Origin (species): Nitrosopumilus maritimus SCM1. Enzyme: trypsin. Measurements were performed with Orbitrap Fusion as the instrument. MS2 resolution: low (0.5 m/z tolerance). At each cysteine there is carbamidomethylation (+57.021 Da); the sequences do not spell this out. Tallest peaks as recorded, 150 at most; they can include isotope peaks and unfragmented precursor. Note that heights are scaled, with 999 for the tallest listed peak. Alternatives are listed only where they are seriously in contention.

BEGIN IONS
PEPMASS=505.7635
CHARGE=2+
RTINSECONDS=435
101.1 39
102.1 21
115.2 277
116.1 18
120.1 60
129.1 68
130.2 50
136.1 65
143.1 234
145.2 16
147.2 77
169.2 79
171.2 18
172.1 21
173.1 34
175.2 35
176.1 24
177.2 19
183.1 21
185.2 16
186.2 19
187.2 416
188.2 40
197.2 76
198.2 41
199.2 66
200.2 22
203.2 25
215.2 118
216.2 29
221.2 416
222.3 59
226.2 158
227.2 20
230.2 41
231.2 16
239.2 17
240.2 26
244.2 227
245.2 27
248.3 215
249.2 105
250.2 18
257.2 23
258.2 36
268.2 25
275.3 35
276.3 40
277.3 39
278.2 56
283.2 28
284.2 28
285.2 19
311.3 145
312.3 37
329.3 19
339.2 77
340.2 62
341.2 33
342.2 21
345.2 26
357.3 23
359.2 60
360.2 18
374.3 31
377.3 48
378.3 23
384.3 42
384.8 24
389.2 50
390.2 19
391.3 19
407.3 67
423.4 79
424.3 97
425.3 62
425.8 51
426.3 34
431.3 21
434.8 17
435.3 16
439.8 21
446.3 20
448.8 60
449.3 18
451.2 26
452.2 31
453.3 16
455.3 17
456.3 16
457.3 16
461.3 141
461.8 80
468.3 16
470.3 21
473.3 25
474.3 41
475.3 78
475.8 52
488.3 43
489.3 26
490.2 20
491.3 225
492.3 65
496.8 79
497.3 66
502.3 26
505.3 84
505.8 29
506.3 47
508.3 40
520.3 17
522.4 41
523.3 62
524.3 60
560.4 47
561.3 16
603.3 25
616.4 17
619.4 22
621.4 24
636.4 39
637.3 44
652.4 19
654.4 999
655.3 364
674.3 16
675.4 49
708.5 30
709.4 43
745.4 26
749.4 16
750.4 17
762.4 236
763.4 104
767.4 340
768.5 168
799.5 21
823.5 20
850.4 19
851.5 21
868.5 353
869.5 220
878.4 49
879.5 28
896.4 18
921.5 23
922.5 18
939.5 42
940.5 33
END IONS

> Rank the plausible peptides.
AATLYNETK
Estimated confidence: very strong, 99%

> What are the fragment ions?
115.2 = a2; 129.1 = y1-H2O; 136.1 = immonium Y; 143.1 = b2; 147.2 = y1; 226.2 = b3-H2O; 230.2 = y2-H2O; 244.2 = b3; 248.3 = y2; 339.2 = b4-H2O; 357.3 = b4; 359.2 = y3-H2O; 377.3 = y3; 461.3 = y8-H2O²⁺; 473.3 = y4-H2O; 474.3 = y4-NH3; 491.3 = y4; 502.3 = b5-H2O; 636.4 = y5-H2O; 637.3 = y5-NH3; 654.4 = y5; 655.3 = y5 isotope; 745.4 = b7-H2O; 767.4 = y6; 768.5 = y6 isotope; 851.5 = y7-NH3; 868.5 = y7; 869.5 = y7 isotope; 921.5 = y8-H2O; 939.5 = y8

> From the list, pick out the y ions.
y1, y2, y3, y4, y5, y6, y7 and y8.